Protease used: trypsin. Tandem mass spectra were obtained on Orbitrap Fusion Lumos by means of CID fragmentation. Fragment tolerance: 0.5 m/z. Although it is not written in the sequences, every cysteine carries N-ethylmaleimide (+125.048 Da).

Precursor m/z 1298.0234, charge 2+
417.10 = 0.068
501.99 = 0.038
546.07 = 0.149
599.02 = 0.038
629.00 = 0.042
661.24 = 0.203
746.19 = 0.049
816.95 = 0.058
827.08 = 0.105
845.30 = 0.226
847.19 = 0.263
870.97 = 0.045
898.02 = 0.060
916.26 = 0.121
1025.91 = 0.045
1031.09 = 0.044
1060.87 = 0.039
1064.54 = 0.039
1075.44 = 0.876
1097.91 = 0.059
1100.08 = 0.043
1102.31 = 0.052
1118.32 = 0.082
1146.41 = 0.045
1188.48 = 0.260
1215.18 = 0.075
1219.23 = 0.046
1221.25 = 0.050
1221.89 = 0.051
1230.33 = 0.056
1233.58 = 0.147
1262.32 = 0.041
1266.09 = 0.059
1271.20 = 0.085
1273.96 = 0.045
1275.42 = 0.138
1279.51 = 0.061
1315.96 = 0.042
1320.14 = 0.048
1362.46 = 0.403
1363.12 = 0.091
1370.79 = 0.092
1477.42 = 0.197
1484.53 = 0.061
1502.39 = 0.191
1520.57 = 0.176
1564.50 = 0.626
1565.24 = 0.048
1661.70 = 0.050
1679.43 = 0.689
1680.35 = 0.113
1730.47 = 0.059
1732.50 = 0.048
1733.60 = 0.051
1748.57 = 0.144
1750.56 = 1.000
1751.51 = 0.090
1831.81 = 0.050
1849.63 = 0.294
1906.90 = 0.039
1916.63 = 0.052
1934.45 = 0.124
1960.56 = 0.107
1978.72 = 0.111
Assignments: 417.10 y4+; 546.07 y5+; 661.24 y6+; 847.19 y7+; 1075.44 y8+; 1188.48 y9+; 1275.42 y10+; 1362.46 y11+; 1477.42 y12+; 1564.50 y13+; 1679.43 y14+; 1750.56 y15+; 1849.63 y16+; 1978.72 y17+; 1097.91 y19++; 501.99 b5+; 746.19 b7+; 845.30 b8+; 916.26 b9+; 1118.32 b11+; 1233.58 b12+; 1520.57 b15+; 1748.57 b16+; 1934.45 b17+; 1661.70 y14-H2O+; 1732.50 y15-H2O+; 1831.81 y16-H2O+; 1960.56 y17-H2O+; 599.02 b6-H2O+; 827.08 b8-H2O+; 1215.18 b12-H2O+; 1502.39 b15-H2O+; 1730.47 b16-H2O+; 1916.63 b17-H2O+; 1680.35 y14+ isotope; 1751.51 y15+ isotope
Sequence: GEDVTDEVADSDSSLCWDEAGNR
Est. probability: 99%
Other possibilities: -
Mods: only the fixed ones
Error: -1.1 ppm
Intensity explained: 83%
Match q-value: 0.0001
Order not shown by the fragments: G1-V4, A20-R23